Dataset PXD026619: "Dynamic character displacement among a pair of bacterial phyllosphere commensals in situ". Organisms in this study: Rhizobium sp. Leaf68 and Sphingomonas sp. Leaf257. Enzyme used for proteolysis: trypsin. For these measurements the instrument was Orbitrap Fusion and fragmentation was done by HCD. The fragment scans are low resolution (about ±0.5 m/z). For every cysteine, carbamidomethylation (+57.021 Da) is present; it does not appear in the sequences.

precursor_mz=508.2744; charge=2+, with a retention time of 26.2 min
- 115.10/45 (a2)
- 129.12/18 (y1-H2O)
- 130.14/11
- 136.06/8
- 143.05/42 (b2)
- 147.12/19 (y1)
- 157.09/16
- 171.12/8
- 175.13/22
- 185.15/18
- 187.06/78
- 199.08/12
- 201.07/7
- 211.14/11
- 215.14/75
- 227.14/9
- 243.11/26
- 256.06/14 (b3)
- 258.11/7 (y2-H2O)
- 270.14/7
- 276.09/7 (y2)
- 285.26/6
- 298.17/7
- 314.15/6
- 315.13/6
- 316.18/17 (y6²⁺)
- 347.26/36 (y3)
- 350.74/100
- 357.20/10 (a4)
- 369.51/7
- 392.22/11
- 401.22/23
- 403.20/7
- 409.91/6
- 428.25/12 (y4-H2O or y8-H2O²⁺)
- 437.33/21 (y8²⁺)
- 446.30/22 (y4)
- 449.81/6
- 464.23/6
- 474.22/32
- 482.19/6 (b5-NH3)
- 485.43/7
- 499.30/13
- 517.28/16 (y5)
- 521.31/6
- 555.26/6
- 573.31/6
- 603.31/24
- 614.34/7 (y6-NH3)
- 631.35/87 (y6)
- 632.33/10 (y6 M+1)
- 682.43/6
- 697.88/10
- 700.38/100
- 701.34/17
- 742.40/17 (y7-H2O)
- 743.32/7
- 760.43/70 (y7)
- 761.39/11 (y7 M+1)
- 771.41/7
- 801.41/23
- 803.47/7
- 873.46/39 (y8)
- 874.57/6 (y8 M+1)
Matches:
- AALENAVAEK, probability 0.99
PTMs: none; Calculated mass: 1014.5346 Da; Bond coverage: 8 of 9; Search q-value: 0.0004